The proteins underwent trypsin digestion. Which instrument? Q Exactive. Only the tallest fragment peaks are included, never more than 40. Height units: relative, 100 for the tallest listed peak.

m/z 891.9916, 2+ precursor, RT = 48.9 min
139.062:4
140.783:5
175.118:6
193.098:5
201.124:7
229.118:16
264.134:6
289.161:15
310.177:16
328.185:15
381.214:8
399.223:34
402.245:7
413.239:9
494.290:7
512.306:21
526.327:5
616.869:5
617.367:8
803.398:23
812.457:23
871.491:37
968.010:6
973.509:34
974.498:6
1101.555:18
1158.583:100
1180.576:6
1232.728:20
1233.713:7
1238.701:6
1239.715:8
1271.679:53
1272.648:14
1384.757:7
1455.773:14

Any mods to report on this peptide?
None to report.

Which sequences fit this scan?
EVVALIGQGLSNAEIGGR
Match confidence: 99%

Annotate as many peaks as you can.
1158.583 (y12), 1271.679 (y13), 399.223 (b4), 973.509 (y10), 803.398 (y8), 512.306 (b5), 1101.555 (y11), 310.177 (b3-H2O), 229.118 (b2), 289.161 (y3), 328.185 (b3), 1455.773 (y15), 381.214 (b4-H2O), 402.245 (y4), 1384.757 (y14), 494.290 (b5-H2O), 201.124 (a2), 175.118 (y1)